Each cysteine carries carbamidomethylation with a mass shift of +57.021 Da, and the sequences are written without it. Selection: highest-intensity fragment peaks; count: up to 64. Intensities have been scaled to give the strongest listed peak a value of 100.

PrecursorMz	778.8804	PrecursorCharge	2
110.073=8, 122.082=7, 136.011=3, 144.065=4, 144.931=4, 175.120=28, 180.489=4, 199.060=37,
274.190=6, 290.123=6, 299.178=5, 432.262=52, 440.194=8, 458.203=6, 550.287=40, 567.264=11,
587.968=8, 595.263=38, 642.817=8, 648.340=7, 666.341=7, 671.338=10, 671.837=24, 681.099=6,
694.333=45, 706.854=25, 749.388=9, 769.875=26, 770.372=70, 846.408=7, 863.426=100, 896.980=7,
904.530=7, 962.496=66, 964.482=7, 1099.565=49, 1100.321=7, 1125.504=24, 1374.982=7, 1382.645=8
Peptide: SGAGGQHVNTTDSAVR
Conf.: confident, 99%
Monoisotopic mass: 1555.7339 Da
Explained intensity: 82%
Backbone bonds with an ion: 11 of 15
Taxon: Homo sapiens
Neutral mass: 1555.746 Da
Residues whose order the peaks leave open: S1-G2, G5-Q6, T11-D12, S13-A14
Identified fragments: 110.073 is imm(H), 175.120 is y1, 274.190 is y2, 432.262 is y4, 440.194 is b6-H2O, 458.203 is b6, 550.287 is y10++, 567.264 is a7, 595.263 is b7, 642.817 is y12++, 648.340 is y6, 666.341 is a8, 671.338 is y13++, 694.333 is b8, 706.854 is y14++, 749.388 is y7, 769.875 is p-H2O++, 770.372 is p-NH3++, 846.408 is y8-NH3, 863.426 is y8, 962.496 is y9, 1099.565 is y10, 1125.504 is b12, 1382.645 is b15

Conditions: The sample was obtained from Homo sapiens. Frag. method: HCD.